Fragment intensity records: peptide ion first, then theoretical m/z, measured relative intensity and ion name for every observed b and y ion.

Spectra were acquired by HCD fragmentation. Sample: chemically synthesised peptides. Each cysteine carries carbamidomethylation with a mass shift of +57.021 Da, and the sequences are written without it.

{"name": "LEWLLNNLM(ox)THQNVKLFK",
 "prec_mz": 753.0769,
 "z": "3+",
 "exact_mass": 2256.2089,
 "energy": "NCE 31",
 "mz": [147.11,243.13,294.18,407.27,429.21,535.36,542.30,631.34,687.88,744.90,748.47,801.92,858.47,876.53,915.01,1008.05,1013.59,1114.64,1261.67],
 "rel": [37,65,22,13,69,9,19,10,7,30,6,61,100,6,49,39,8,8,7],
 "assignment": ["y1","b2","y2","y3","b3","y4","b4","y10^2","y11^2","y12^2","y6","y13^2","y14^2","y7","y15^2","y16^2","y8","y9","y10"]}

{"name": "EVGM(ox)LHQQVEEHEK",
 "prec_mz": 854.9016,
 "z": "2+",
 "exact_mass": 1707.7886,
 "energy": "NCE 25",
 "mz": [229.12,276.16,286.14,413.21,433.18,542.26,546.26,582.28,638.82,671.30,683.32,712.34,717.33,740.85,770.37,781.85,790.38,811.38,898.43,939.44,1026.49,1038.50,1163.54,1167.55,1276.63,1296.59,1433.65,1480.68,1562.69],
 "rel": [3,30,6,55,18,48,15,15,8,37,34,12,27,96,22,100,24,23,37,15,49,19,53,22,16,30,7,5,3],
 "assignment": ["b2","y2","b3","y3","b4","y4","b5","y9^2","y10^2","y5","b6","y11^2","b12^2","y12^2","y6","b13^2","y13^2","b7","y7","b8","y8","b9","y9","b10","y10","b11","b12","y12","b13"]}

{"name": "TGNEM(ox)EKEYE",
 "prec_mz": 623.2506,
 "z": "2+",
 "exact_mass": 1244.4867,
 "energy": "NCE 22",
 "mz": [148.06,159.08,273.12,311.12,402.16,403.67,440.17,468.19,487.19,544.22,549.20,549.72,568.26,572.73,678.24,697.30,806.33,844.34,935.38,973.38,1087.42,1098.44,1144.45],
 "rel": [67,10,11,79,15,2,6,17,2,36,9,100,15,11,11,17,13,21,75,17,7,51,3],
 "assignment": ["y1","b2","b3","y2","b4","b7^2","y3","b8^2","y7^2","y8^2","b5","b9^2","y4","y9^2","b6","y5","b7","y6","b8","y7","y8","b9","y9"]}

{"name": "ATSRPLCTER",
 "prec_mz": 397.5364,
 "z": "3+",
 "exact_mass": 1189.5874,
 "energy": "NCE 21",
 "mz": [173.09,175.12,203.11,208.62,257.14,283.12,304.16,313.68,388.19,393.70,405.21,416.23,466.24,509.76,560.28,626.36,678.32,775.38,786.39],
 "rel": [8,1,1,1,1,1,1,1,1,1,4,1,3,100,40,1,1,2,1],
 "assignment": ["b2","y1","y3^2","b4^2","b5^2","y4^2","y2","b6^2","y6^2","b7^2","y3","b4","y7^2","y8^2","y9^2","b6","y5","y6","b7"]}